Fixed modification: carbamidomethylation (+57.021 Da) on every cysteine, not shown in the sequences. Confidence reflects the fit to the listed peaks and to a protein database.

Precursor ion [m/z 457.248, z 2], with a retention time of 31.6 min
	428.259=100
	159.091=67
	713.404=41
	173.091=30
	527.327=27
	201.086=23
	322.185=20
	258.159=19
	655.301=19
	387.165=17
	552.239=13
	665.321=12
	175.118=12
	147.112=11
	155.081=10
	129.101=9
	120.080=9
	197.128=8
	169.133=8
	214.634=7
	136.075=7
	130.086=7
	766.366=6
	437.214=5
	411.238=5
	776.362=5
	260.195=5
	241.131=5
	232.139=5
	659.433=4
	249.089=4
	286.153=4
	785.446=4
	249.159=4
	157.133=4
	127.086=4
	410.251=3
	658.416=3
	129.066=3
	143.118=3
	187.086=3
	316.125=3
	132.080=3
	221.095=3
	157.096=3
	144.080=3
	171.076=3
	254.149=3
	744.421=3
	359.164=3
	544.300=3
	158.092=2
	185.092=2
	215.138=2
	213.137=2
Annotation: 428.259: y(4), 159.091: immonium W, 713.404: y(6), 173.091: a(2), 527.327: y(5), 201.086: b(2), 258.159: WV-CO internal, 387.165: b(3), 175.118: y(1), 129.101: VG-CO internal, 197.128: VP internal, 169.133: VP-CO internal, 214.634: y(4)++, 232.139: y(2), 286.153: WV internal, 410.251: y(4)-H2O, 316.125: EW internal, 157.096: VG internal, 254.149: PVG internal, 158.092: y(1)-NH3
Best hit: AEWVPVGR
Estimated confidence: secure
PTMs: none
Molecular formula: C42H64N12O11
Matched intensity: 66%
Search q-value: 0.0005
From protein: MOSC domain-containing protein (CELE_F56A11.5, U4PC34)
Species: Caenorhabditis elegans
Measured neutral mass: 912.481 Da
Stretches of unproven order: A1-E2, P5-V6

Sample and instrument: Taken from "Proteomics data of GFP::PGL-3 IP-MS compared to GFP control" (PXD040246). Organism of origin: Caenorhabditis elegans. Immunoprecipitation-mass spectrometry was used to identify protein components of PGL granules in heat-stressed Caenorhabditis elegans embryos. GFP::PGL-3 was pulled down with GFP-Trap beads from extracts of embryos grown at 26 °C and compared with a GFP-only control pull-down. Sample details: material: embryos; treatment: heat stress (26 °C); extract: GFP-Trap immunoprecipitation. The digesting enzyme was trypsin. Note that the data were acquired on Orbitrap Exploris 480 with HCD fragmentation.